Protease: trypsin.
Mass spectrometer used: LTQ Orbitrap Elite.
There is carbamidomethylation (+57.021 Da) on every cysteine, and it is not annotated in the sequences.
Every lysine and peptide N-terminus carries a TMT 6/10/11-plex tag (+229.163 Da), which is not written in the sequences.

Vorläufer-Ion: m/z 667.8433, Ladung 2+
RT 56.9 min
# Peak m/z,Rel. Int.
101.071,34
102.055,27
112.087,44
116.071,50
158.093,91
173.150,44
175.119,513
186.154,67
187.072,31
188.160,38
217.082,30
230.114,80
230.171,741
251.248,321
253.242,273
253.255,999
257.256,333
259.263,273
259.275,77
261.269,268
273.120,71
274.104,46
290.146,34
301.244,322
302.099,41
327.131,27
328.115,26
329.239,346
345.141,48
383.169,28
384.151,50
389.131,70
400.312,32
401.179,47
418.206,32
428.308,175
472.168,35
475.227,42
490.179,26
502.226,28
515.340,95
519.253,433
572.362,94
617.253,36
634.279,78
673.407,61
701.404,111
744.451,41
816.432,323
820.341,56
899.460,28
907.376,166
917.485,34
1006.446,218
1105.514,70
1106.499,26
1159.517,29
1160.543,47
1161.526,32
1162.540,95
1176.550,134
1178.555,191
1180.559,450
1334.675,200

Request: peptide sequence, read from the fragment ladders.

Converting the precursor at m/z 667.8433 (2+) to neutral mass gives 1333.672 Da.

y series, C-terminal end first, starting from the mass of water plus a proton (19.018):
y1 175.119: +156.101 = R
y2 290.146: +115.027 = D
y3 418.206: +128.060 = Q
y4 519.253: +101.047 = T
y5 634.279: +115.026 = D
y 820.341: +186.062 = possibly W, or A + D, or E + G
y 907.376: +87.035 = S
y 1006.446: +99.070 = V
Step from the final y ion to the whole peptide (MH+): 328.23 = V with the terminal +229.16

Reading from the N-terminal end, the b series starts at a proton (1.007):
b1 329.239: +328.232 = V with the terminal +229.16
b2 428.308: +99.069 = V
b3 515.340: +87.032 = S
b4 572.362: +57.022 = G
b5 701.404: +129.042 = E
b6 816.432: +115.028 = D
b7 917.485: +101.053 = T
Subtract the last b ion from the whole peptide (MH+, less water): 399.18 = unidentified residues

This spectrum was matched to VVSGEDTQDR, which has a computed mass of 1333.668 Da.

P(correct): 0.99
Annotation: 175.119 (y1), 290.146 (y2), 418.206 (y3), 519.253 (y4), 634.279 (y5), 820.341 (y7), 907.376 (y8), 1006.446 (y9), 329.239 (b1), 428.308 (b2), 515.340 (b3), 572.362 (b4), 701.404 (b5), 816.432 (b6), 917.485 (b7), 158.093 (y1-NH3), 273.120 (y2-NH3), 401.179 (y3-NH3), 502.226 (y4-NH3), 617.253 (y5-NH3), 301.244 (a1), 400.312 (a2), 673.407 (a5), 1334.675 (parent), 274.104 (internal SGE), 302.099 (internal GED), 327.131 (internal DTQ-H2O), 345.141 (internal DTQ), 389.131 (internal SGED), 101.071 (Imm-Q), 102.055 (Imm-E), 112.087 (Imm-R-NH3), 230.171 (cleaved tag)